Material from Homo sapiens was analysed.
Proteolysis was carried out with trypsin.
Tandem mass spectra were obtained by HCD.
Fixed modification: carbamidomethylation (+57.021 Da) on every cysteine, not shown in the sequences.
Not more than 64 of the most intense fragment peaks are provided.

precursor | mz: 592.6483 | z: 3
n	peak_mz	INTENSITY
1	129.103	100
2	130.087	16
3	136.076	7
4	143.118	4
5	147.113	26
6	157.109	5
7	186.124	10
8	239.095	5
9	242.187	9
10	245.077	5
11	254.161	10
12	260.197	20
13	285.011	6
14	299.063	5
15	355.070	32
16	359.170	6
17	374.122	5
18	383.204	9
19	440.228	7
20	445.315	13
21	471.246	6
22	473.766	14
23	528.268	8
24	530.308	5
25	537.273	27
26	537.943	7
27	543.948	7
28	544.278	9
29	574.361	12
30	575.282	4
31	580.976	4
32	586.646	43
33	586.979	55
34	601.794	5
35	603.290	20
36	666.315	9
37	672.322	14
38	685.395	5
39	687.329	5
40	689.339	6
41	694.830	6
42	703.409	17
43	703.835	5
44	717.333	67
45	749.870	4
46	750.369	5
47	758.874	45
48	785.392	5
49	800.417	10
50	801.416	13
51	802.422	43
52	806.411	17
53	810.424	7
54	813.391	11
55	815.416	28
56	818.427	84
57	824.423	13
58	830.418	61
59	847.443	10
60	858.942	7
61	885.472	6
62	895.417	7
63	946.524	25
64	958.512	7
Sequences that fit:
1. RPEGYNLKDEEGKLK	confident
Error: +1.0 ppm; Explained intensity: 83%; Bond coverage: 14 of 14; From protein: Serine/threonine-protein phosphatase 2A 55 kDa regulatory subunit B gamma isoform (PPP2R2C, Q9Y2T4); Protein positions: 126-140; Organism: Homo sapiens; Residues whose order the peaks leave open: none
Marked peaks: y1-H2O at 129.10, y1-NH3 at 130.09, imm. Y at 136.08, y1 at 147.11, int(GK) at 186.12, y2-H2O at 242.19, int(DE) at 245.08, b2 at 254.16, y2 at 260.20, b6++ at 359.17, int(DEE) at 374.12, b3 at 383.20, b4 at 440.23, y4 at 445.32, b8-NH3++ at 471.25, y8++ at 473.77, b9-H2O++ at 528.27, y9++ at 530.31, b9++ at 537.27, y5 at 574.36, parent-H2O+++ at 586.65, parent-NH3+++ at 586.98, b10++ at 601.79, b5 at 603.29, b11++ at 666.32, y6-H2O at 685.40, a6 at 689.34, b12++ at 694.83, b6 at 717.33, b13-H2O++ at 749.87, b13-NH3++ at 750.37, b13++ at 758.87, y7-H2O at 800.42, y14-H2O++ at 801.42, a7 at 802.42, b14-H2O++ at 806.41, y14++ at 810.42, b7-NH3 at 813.39, b14++ at 815.42, y7 at 818.43, b7 at 830.42, y8 at 946.52, b8 at 958.51